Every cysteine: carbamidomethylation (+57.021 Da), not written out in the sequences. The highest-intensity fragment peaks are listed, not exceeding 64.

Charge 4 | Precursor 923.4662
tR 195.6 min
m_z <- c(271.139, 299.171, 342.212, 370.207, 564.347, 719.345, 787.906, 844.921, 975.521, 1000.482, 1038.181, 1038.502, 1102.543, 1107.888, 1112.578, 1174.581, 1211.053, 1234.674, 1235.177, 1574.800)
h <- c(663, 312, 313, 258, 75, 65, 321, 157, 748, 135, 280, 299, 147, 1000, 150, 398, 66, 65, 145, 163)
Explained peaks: y4 564.35, y8 975.52, y9 1112.58, y13 1574.80, y13++ 787.91, y14++ 844.92, y17++ 1038.50, y28+++ 1107.89, b4 299.17, b5 370.21, a5 342.21, int. AAGA 271.14
Leading candidate: VAAGAPILAEQHIEQSCNINPAFFHPQADYLLR (0.90)
Formula: C166H252N46O48S; Explained intensity: 77%; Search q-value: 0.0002; From protein: LexA repressor 1 (lexA1, P0A153); Protein positions: 86-118; Taxon: Pseudomonas putida; Order taken from the database: V1-G4, P6-S16, C17-I19, P21-F24, P26-D29, Y30-R33

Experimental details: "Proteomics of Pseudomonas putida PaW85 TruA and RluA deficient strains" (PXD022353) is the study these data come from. The sample was sourced from Pseudomonas putida KT2440. Digestion enzyme: trypsin. For these measurements the instrument was LTQ Orbitrap XL.